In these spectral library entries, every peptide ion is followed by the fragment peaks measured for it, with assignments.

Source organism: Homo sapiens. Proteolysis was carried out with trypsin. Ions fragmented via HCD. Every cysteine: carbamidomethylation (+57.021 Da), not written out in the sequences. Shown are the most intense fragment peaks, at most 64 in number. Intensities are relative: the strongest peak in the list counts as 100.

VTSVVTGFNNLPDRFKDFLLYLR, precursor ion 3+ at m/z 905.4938
(120.081, 8) F immonium;
(128.107, 24);
(138.091, 5);
(141.102, 5);
(159.113, 23) int SV-CO;
(171.076, 9);
(171.149, 7) int VV-CO;
(173.128, 27) a2+;
(175.119, 16) y1+;
(183.113, 27) b2-H2O+;
(187.107, 13) int SV;
(199.144, 7) int VV;
(201.123, 33) b2+;
(225.123, 6);
(226.118, 4);
(252.134, 61);
(255.170, 4);
(268.165, 7) int SVV-H2O;
(270.144, 79) b3-H2O+;
(286.176, 6) int SVV;
(288.155, 16) b3+;
(288.201, 4) y2+;
(323.207, 5);
(324.191, 6);
(341.218, 19);
(351.202, 12);
(353.181, 5);
(359.228, 12) a4+;
(369.213, 41) b4-H2O+;
(387.223, 19) b4+;
(434.238, 6) y3-NH3+;
(450.271, 4);
(451.266, 7) y3+;
(452.250, 8);
(468.281, 5) b5-H2O+;
(470.260, 5);
(547.299, 5) int DRFK;
(564.350, 6) y4+;
(630.287, 4);
(644.351, 4) int PDRFK;
(677.437, 4) y5+;
(685.899, 31) y10++;
(791.939, 17) y12++;
(824.501, 100) y6+;
(848.481, 6) y13++;
(939.528, 11) y7+;
(962.524, 12) y15++;
(1036.059, 13) y16++;
(1056.061, 7) y17-NH3++;
(1064.570, 44) y17++;
(1106.087, 5) y18-H2O++;
(1106.584, 13) y18-NH3++;
(1115.093, 73) y18++;
(1155.626, 4) y19-H2O++;
(1156.118, 10) y19-NH3++;
(1164.628, 57) y19++;
(1214.166, 9) y20++;
(1249.172, 5) y21-NH3++;
(1257.686, 28) y21++;
(1304.640, 8);
(1308.701, 7);
(1370.796, 4) y10+;
(1405.685, 12);
(1504.753, 8)
Assignment confidence: high, 99%